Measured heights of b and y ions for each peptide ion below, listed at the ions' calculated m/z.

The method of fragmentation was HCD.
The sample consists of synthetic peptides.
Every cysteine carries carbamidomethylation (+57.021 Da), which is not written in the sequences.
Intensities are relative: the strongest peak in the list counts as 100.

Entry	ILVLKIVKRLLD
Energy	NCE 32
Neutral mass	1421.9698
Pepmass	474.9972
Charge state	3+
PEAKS
134.045	4% [y1]
227.175	19% [b2]
247.129	3% [y2]
326.244	4% [b3]
372.242	1% [y6^2]
428.784	4% [y7^2]
454.339	10% [b8^2]
492.832	39% [y8^2]
516.314	7% [y4]
532.389	13% [b9^2]
549.374	40% [y9^2]
567.423	4% [b5]
588.931	11% [b10^2]
598.908	100% [y10^2]
644.409	13% [y5]
655.450	86% [y11^2]
743.477	32% [y6]
856.561	37% [y7]
984.656	15% [y8]
1097.740	5% [y9]
//

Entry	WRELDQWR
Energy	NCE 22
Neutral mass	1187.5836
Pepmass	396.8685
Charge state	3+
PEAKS
175.119	20% [y1]
181.103	1% [y2^2]
236.619	13% [b3^2]
245.132	9% [y3^2]
293.161	6% [b4^2]
302.646	8% [y4^2]
343.188	6% [b2]
350.674	38% [b5^2]
359.188	14% [y5^2]
361.198	100% [y2]
414.704	7% [b6^2]
472.230	76% [b3]
489.257	92% [y3]
501.759	78% [y7^2]
585.314	22% [b4]
604.284	55% [y4]
700.341	36% [b5]
717.368	9% [y5]
828.400	7% [b6]
846.410	1% [y6]
//

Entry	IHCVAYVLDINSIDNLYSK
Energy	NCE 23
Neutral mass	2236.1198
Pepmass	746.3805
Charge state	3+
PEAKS
147.113	19% [y1]
234.145	30% [y2]
251.150	4% [b2]
372.679	6% [b6^2]
397.208	27% [y3]
422.213	41% [b7^2]
478.755	16% [b8^2]
527.264	16% [y9^2]
536.268	72% [b9^2]
581.286	12% [b5]
583.806	13% [y10^2]
592.810	21% [b10^2]
624.335	14% [y5]
641.320	13% [y11^2]
649.832	6% [b11^2]
693.348	38% [b12^2]
697.862	5% [y12^2]
739.362	74% [y6]
744.350	48% [b6]
843.418	87% [b7]
852.446	46% [y7]
864.425	5% [b15^2]
920.967	19% [b16^2]
939.478	67% [y8]
956.502	27% [b8]
993.996	11% [y17^2]
1053.521	100% [y9]
1071.529	90% [b9]
1166.605	14% [y10]
1184.613	12% [b10]
1281.632	21% [y11]
//

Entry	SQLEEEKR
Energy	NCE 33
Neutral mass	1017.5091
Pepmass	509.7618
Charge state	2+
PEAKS
175.119	26% [y1]
216.098	95% [b2]
281.153	1% [y4^2]
303.214	24% [y2]
329.182	10% [b3]
345.674	3% [y5^2]
402.217	14% [y6^2]
432.257	11% [y3]
458.225	9% [b4]
466.246	3% [y7^2]
561.299	32% [y4]
587.267	1% [b5]
690.342	59% [y5]
803.426	100% [y6]
931.484	1% [y7]
//

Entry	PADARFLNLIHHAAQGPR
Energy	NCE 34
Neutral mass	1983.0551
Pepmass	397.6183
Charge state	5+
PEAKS
136.589	12% [y2^2]
165.100	9% [y3^2]
169.097	26% [b2]
175.119	58% [y1]
256.135	21% [b5^2]
272.172	45% [y2]
284.124	26% [b3]
329.193	100% [y3]
329.669	17% [b6^2]
367.209	7% [y10^3]
368.696	25% [y7^2]
386.211	13% [b7^2]
437.226	27% [y8^2]
443.233	76% [b8^2]
457.252	45% [y4]
462.586	14% [b12^3]
486.265	20% [b13^3]
499.775	33% [b9^2]
511.262	13% [b5]
528.289	17% [y5]
556.317	6% [b10^2]
599.326	40% [y6]
624.846	28% [b11^2]
736.385	28% [y7]
771.415	15% [b7]
885.458	34% [b8]
998.542	17% [b9]
1111.626	37% [b10]
//

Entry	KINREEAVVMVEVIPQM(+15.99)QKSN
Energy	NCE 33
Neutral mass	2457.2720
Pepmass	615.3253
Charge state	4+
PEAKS
133.061	33% [y1]
220.093	8% [y2]
242.186	2% [b2]
321.190	1% [b5^2]
348.188	7% [y3]
356.229	1% [b3]
376.174	3% [y6^2]
385.711	1% [b6^2]
421.230	3% [b7^2]
423.904	1% [b11^3]
424.700	100% [y7^2]
470.764	19% [b8^2]
476.246	4% [y4]
481.242	6% [y8^2]
520.298	53% [b9^2]
585.819	76% [b10^2]
623.282	12% [y5]
635.353	46% [b11^2]
699.874	64% [b12^2]
749.408	8% [b13^2]
751.340	3% [y6]
770.416	3% [b6]
841.453	3% [b7]
848.393	41% [y7]
940.521	7% [b8]
961.477	2% [y8]
1039.589	8% [b9]
1170.630	3% [b10]
//